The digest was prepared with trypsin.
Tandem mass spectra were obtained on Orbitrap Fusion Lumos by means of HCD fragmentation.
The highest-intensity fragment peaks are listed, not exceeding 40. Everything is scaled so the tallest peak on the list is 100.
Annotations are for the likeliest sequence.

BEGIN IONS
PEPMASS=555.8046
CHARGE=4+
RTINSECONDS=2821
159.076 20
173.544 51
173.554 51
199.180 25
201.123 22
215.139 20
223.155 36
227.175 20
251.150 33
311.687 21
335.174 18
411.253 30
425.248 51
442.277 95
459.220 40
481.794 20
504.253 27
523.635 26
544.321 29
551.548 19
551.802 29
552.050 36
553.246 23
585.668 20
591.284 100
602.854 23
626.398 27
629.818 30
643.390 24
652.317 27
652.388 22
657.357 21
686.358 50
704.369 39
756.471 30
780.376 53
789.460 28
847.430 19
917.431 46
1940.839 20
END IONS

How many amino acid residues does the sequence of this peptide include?
Its length is 19 residues.

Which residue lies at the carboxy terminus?
Lysine, K.

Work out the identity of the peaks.
ion	m/z
int II-CO	199.180
a2	223.155
int II	227.175
b2	251.150
b5++	311.687
y3	335.174
b7++	425.248
y8++	459.220
b8++	481.794
b13+++	523.635
precursor-NH3++++	551.548
precursor-NH3++++ iso1	551.802
precursor-NH3++++ iso2	552.050
y5	553.246
b15+++	585.668
b10++	602.854
y11++	629.818
b11-H2O++	643.390
y6	652.317
b11++	652.388
y17+++	657.357
y12++	686.358
y7	780.376
y8	917.431

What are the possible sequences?
1) HIKDKNIIELVHQVSMGMK 0.99

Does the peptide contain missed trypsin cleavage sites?
Yes; the enzyme missed 2, after K3 and K5.

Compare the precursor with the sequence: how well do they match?
Computed m/z 555.8052, giving -1.2 ppm error.